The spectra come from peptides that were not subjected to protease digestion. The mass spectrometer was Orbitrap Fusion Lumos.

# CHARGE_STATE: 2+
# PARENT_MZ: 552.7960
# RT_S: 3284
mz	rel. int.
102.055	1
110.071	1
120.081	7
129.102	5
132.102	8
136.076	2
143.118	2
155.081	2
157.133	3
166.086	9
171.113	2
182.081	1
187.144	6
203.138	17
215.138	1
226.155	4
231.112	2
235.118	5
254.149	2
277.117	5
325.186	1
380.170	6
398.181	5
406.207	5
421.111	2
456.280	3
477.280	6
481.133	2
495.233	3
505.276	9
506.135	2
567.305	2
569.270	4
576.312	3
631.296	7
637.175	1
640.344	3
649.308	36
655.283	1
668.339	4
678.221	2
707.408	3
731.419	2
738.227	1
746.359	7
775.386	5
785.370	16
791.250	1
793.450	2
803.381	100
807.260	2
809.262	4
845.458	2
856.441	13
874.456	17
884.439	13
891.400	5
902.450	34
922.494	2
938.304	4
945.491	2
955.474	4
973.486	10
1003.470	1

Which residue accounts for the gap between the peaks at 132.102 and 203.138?
Gap of 71.036 observed, consistent with residue mass 71.037 for alanine (A).

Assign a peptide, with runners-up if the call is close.
1. HPYPPGPGVAL (confidence 0.99)

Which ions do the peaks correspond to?
b8 at 803.381 | b6 at 649.308 | b9 at 902.450 | a9 at 874.456 | y2 at 203.138 | b8-H2O at 785.370 | b9-H2O at 884.439 | b10 at 973.486 | int. PPGPGV at 505.276 | y1 at 132.102 | b6-H2O at 631.296 | b7 at 746.359 | b3-H2O at 380.170 | a8 at 775.386 | int. PPGPG at 406.207 | b2 at 235.118 | b3 at 398.181 | b10-H2O at 955.474 | y8 at 707.408 | y5 at 456.280 | b4 at 495.233 | Imm-Y at 136.076 | int. PG at 155.081 | int. VA-CO at 143.118 | int. VA at 171.113 | a10 at 945.491 | int. PGV at 254.149 | Imm-H at 110.071 | int. PGVA at 325.186

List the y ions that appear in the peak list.
y1, y2, y5 and y8.

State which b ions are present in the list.
b2, b3, b4, b6, b7, b8, b9 and b10.

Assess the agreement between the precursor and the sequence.
The computed m/z is 552.7955; the error is therefore +1.0 ppm.